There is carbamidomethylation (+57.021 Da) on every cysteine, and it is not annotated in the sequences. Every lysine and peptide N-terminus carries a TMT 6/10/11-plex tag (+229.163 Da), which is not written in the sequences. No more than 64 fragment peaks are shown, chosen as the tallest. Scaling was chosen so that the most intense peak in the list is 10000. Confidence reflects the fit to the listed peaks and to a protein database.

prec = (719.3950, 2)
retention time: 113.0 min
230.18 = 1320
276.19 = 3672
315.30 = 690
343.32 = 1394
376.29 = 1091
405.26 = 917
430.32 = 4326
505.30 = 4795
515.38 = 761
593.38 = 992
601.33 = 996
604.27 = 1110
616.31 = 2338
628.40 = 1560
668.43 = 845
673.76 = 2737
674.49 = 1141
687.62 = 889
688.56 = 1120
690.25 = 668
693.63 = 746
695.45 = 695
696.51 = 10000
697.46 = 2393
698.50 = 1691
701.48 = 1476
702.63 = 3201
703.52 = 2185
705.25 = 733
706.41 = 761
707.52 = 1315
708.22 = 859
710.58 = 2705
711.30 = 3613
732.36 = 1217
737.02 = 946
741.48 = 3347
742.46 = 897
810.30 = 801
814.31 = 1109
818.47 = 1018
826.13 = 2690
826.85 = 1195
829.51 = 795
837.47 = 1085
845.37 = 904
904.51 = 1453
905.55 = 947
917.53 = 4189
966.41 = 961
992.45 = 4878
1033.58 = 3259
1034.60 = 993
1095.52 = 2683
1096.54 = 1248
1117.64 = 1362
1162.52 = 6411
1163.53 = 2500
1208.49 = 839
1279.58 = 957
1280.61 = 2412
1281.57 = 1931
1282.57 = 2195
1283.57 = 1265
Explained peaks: 276.19: y2 | 405.26: y3 | 810.30: y6 | 1095.52: y9 | 343.32: b1 | 515.38: b3 | 628.40: b4 | 741.48: b5 | 904.51: b6 | 1033.58: b7 | 1162.52: b8 | 315.30: a1 | 430.32: a2 | 710.58: prec-H2O^2+ | 711.30: prec-NH3^2+ | 742.46: b5 iso1 | 905.55: b6 iso1 | 1034.60: b7 iso1 | 1096.54: y9 iso1 | 1163.53: b8 iso1
Top hit: IS(fo)GLIYEETR [80%]

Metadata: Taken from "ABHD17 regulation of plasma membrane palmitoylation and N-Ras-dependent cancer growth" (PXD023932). The sample comes from Homo sapiens. The sample: strain: OCI-AML3; material: cells. The sample was digested using trypsin. Fragmented by CID. MS2 resolution: low (0.5 m/z tolerance).